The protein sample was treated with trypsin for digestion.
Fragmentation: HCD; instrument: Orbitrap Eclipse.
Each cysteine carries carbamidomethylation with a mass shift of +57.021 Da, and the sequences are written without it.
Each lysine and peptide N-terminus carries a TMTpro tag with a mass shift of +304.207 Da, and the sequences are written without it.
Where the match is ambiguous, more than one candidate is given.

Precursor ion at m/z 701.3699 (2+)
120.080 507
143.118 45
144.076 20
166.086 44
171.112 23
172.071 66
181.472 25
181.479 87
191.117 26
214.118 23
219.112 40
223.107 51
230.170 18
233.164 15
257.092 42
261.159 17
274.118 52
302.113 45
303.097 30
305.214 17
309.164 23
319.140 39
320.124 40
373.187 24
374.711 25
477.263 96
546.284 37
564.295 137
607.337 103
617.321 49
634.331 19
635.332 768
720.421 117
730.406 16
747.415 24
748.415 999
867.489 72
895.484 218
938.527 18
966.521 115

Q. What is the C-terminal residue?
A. That is phenylalanine (F).

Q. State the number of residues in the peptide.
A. 11 residues long.

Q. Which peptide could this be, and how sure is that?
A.
* GDSALFAVNGF (firm)

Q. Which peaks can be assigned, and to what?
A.
| m/z | ion |
|---|---|
| 120.08 | imm. F |
| 143.12 | int(AV-CO) |
| 144.08 | int(NG-CO) |
| 166.09 | y1 |
| 171.11 | int(AV) |
| 172.07 | int(NG) |
| 191.12 | int(FA-CO) |
| 214.12 | int(VN) |
| 219.11 | int(FA) |
| 223.11 | y2 |
| 233.16 | int(LF-CO) |
| 261.16 | int(LF) |
| 305.21 | whole tag |
| 319.14 | y3-H2O |
| 320.12 | y3-NH3 |
| 477.26 | b2 |
| 546.28 | b3-H2O |
| 564.30 | b3 |
| 607.34 | a4 |
| 617.32 | b4-H2O |
| 635.33 | b4 |
| 720.42 | a5 |
| 730.41 | b5-H2O |
| 748.42 | b5 |
| 867.49 | a6 |
| 895.48 | b6 |
| 938.53 | a7 |
| 966.52 | b7 |

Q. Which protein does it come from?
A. Microtubule-associated protein 1A (MAP1A, P78559, Homo sapiens), residues 48 to 58 (not unique: other genes encoding it, 3).

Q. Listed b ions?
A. b2, b3, b4, b5, b6 and b7.

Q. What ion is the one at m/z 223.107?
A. That's y2 at m/z 223.107, in other words the last 2 residues (GF), charge 1+.

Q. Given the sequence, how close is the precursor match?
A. -0.6 ppm, based on a calculated m/z of 701.3703.